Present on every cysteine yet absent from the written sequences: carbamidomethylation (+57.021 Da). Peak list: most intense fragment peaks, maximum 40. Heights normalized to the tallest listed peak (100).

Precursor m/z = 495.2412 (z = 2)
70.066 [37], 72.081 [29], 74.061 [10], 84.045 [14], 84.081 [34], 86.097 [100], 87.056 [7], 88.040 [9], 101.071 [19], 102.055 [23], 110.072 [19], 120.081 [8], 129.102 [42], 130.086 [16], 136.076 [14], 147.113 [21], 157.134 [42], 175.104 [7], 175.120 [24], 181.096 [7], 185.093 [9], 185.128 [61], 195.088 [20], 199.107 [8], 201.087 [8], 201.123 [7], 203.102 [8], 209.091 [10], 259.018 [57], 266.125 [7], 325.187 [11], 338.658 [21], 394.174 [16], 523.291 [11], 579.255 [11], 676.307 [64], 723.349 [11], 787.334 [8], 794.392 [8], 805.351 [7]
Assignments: 147.113 [y_1 +K], 394.174 [y_3 +SC], 579.255 [y_5 +GQ], 676.307 [y_6 +P], 338.658 [y_6^2], 805.351 [y_7 +E], 185.128 [b_2 +LA], 129.102 [y_1-H2O], 130.086 [y_1-NH3], 787.334 [y_7-H2O], 157.134 [a_2], 201.087 [int AE], 70.066 [imm P], 84.045 [imm E-H2O], 84.081 [imm K-NH3], 86.097 [imm L/I], 101.071 [imm Q], 102.055 [imm E]
Hits:
#1 LAEPGQSCK | near certain
Molecular formula: C40H68N12O15S
Matched intensity: 64%
Cleavages seen: 5 of 8
From protein: Alpha-1,6-mannosylglycoprotein 6-beta-N-acetylglucosaminyltransferase A (MGAT5, Q09328)
Residues: 642-650
Protein's organism: Homo sapiens
Measured neutral mass: 988.468 Da
Order not fixed by the main ion series: L1-A2, G5-Q6, S7-C8

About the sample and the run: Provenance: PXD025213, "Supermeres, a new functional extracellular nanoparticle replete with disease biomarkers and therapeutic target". Organism(s): Homo sapiens. The peptides result from digestion with trypsin. MS2 spectra: HCD, acquired on Q Exactive Plus.